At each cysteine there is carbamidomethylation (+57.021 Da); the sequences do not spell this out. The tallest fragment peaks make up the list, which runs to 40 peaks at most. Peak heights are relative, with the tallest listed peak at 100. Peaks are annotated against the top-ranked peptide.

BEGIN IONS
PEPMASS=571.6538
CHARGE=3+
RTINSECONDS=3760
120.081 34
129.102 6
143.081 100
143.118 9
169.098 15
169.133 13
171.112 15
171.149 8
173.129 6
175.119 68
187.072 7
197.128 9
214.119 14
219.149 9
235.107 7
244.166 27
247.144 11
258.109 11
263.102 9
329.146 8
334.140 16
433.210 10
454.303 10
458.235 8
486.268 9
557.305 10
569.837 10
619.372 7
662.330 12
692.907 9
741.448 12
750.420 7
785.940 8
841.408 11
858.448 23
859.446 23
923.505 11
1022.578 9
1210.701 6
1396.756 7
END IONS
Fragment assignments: y1 at 175.119, y4 at 486.268, y10^2 at 569.837, y11^2 at 619.372, y12^2 at 692.907, y13^2 at 750.420, y14^2 at 785.940, b2 at 143.081, b3 at 214.119, b4 at 329.146, y8-NH3 at 923.505, y9-NH3 at 1022.578, internal-VA-CO at 143.118, internal-PV-CO at 169.133, internal-VA at 171.112, internal-AD at 187.072, internal-PV at 197.128, internal-FV-CO at 219.149, internal-DF-CO at 235.107, internal-FV at 247.144, internal-AAD at 258.109, internal-DF at 263.102, internal-ADF at 334.140, internal-ADFV at 433.210, imm. F at 120.081
Top hit: AAADFVVVANRLPVDR (prob. 90%)
PTMs: none
Formula: C76H125N23O22
Monoisotopic mass: 1711.9370 Da
Error: +1.5 ppm
Share of listed intensity explained: 69%
Residues the ladder does not order: V7-L12, P13-D15
Looks chimeric with: RVDSVSQSLSSLPIPK [z=3] - y2 at 244.166, y4 at 454.303, b4 at 458.235, b5 at 557.305, y7 at 741.448

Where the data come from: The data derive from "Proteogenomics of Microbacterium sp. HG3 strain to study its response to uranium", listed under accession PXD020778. Organism: Microbacterium sp. Sample details: strain: HG3. The peptides come from proteins digested with trypsin. Run on Q Exactive HF.